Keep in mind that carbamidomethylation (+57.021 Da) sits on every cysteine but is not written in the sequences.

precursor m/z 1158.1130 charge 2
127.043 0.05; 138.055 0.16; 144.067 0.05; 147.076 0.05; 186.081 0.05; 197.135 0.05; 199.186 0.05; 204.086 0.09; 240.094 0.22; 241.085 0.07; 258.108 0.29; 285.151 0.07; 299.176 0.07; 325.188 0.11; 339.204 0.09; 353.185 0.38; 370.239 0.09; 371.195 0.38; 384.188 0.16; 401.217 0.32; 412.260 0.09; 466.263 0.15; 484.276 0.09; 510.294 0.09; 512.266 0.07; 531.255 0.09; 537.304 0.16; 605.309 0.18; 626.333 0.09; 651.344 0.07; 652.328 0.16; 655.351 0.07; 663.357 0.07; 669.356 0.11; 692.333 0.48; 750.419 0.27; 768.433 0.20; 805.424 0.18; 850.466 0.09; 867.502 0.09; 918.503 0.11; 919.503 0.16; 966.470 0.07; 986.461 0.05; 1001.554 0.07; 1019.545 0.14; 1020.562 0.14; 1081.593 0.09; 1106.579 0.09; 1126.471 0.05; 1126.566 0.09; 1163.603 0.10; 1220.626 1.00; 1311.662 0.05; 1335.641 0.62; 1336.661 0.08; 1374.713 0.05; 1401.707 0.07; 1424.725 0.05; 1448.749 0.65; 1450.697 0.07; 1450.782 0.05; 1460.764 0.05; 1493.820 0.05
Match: EQLLANVVLDGGSTLLSGFPER
Est. probability: 99%
Calculated monoisotopic mass: 2314.2169 Da; Error: -2.3 ppm; Explained intensity: 74%; Backbone bonds with an ion: 16 of 21; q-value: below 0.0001; Neutral mass: 2314.211 Da
What each peak is: 240.094: b2-H2O; 241.085: b2-NH3; 258.108: b2; 353.185: b3-H2O; 371.195: b3; 384.188: y3-NH3; 401.217: y3; 466.263: b4-H2O; 484.276: b4; 531.255: y4-NH3; 537.304: b5-H2O; 605.309: y5; 651.344: b6-H2O; 652.328: b6-NH3; 669.356: b6; 692.333: y6; 750.419: b7-H2O; 768.433: b7; 805.424: y7; 850.466: b8-NH3; 867.502: b8; 918.503: y8; 1001.554: y9-H2O; 1019.545: y9; 1020.562: y20-H2O^2; 1106.579: y10; 1163.603: y11; 1220.626: y12; 1335.641: y13; 1448.749: y14

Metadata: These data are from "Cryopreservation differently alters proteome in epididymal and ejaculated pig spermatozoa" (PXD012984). The sample comes from Sus scrofa domesticus. The study compares the proteome of fresh and frozen-thawed boar spermatozoa taken from the cauda epididymis and from the ejaculate of the same boars, which differ in how well they survive freezing. Four sperm sources (fresh and frozen-thawed, epididymal and ejaculated) were quantified by SWATH with three technical replicates each. Conditions of this sample: material: spermatozoa. Digestion protease: trypsin. Note that the instrument was TripleTOF 5600.